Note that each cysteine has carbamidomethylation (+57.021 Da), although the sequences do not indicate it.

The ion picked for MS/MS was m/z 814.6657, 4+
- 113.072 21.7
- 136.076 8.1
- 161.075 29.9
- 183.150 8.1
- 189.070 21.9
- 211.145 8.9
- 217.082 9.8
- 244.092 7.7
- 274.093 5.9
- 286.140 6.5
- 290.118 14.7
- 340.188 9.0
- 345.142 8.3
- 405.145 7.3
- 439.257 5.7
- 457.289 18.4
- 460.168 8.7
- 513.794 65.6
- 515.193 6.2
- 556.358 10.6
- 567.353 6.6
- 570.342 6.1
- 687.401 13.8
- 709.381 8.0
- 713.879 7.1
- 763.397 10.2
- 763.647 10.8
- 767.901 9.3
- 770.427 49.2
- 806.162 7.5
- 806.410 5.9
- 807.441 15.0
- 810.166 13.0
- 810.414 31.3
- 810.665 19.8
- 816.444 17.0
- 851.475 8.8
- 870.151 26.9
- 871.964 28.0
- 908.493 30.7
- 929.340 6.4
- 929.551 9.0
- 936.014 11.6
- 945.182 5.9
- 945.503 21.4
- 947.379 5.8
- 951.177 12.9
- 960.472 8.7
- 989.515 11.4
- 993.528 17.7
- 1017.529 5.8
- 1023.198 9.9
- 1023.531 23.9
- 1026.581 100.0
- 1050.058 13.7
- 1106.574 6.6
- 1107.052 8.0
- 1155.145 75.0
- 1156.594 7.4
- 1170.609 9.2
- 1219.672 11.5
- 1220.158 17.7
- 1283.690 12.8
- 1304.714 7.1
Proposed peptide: GMTDQDGLEPIIDKPLDDYLPLEMVGPRK
Posterior probability: 99%
Monoisotopic mass: 3254.6203 Da | Precursor error: +4.1 ppm | Intensity explained: 76% | Cleavages seen: 16 of 28 | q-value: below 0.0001
Ions assigned:
immonium Y: 136.076
a2+: 161.075
int PI-CO: 183.150
b2+: 189.070
int PI: 211.145
int TD: 217.082
int DQ: 244.092
int DGL: 286.140
b3+: 290.118
int LEP: 340.188
int TDQ: 345.142
b4+: 405.145
int PIID: 439.257
y4+: 457.289
int TDQD: 460.168
y9++: 513.794
b5-H2O+: 515.193
y5+: 556.358
int PIIDK: 567.353
y10++: 570.342
y6+: 687.401
y12++: 709.381
y20+++: 770.427
p-H2O++++: 810.166
p-NH3++++: 810.414
p-NH3++++ isotope: 810.665
y7+: 816.444
y23+++: 870.151
y15++: 871.964
y24+++: 908.493
y16++: 936.014
b9+: 947.379
y25+++: 951.177
y26+++: 989.515
y17++: 993.528
y27+++: 1023.198
y27+++ isotope: 1023.531
y9+: 1026.581
y20++: 1155.145
y23++: 1304.714

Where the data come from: Proteolysis was carried out with trypsin. Setup: Orbitrap Fusion Lumos, HCD.